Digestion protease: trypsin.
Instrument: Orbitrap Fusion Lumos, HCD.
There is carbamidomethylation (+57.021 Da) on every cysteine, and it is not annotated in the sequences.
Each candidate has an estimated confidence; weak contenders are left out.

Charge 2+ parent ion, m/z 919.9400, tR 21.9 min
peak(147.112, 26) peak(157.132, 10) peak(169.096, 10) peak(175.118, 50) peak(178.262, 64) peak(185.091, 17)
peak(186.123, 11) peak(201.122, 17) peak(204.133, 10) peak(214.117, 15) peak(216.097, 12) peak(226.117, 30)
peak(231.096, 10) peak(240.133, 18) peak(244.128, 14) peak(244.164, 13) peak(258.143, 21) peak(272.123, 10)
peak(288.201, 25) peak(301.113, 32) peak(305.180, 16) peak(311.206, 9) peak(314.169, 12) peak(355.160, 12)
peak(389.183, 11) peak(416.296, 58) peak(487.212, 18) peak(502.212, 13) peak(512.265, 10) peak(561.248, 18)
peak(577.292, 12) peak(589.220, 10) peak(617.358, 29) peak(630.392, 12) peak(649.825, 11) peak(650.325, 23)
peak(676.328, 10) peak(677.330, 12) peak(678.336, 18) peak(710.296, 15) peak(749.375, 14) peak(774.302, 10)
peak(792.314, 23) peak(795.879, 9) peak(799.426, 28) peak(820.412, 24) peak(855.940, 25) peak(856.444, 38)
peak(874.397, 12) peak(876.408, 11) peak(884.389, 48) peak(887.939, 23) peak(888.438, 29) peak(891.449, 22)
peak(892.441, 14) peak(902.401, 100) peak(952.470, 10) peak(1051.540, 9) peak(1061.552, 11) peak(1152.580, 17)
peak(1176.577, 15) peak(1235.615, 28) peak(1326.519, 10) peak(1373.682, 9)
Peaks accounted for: 147.112 [y(1) +K]; 204.133 [y(2) +G]; 305.180 [y(3) +T]; 577.292 [y(6) +NSA]; 678.336 [y(7) +T]; 749.375 [y(8) +A]; 820.412 [y(9) +A]; 891.449 [y(10) +A]; 1061.552 [y(12) +GL]; 1176.577 [y(13) +D]; 186.123 [y(2)-H2O]; 185.091 [b(2)-H2O]; 272.123 [b(3)-H2O]; 487.212 [b(5)-H2O]
Peptide: TTSNTSADGLAAATNSATGK (near certain)
Modified residues: none; Formula: C72H123N23O33; Theoretical neutral mass: 1837.8654 Da; Precursor error: +0.0 ppm; Intensity explained: 17%; Backbone bonds with an ion: 10 of 19; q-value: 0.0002; Neutral mass: 1837.865 Da; Stretches of unproven order: T1-A7, G9-L10, N15-A17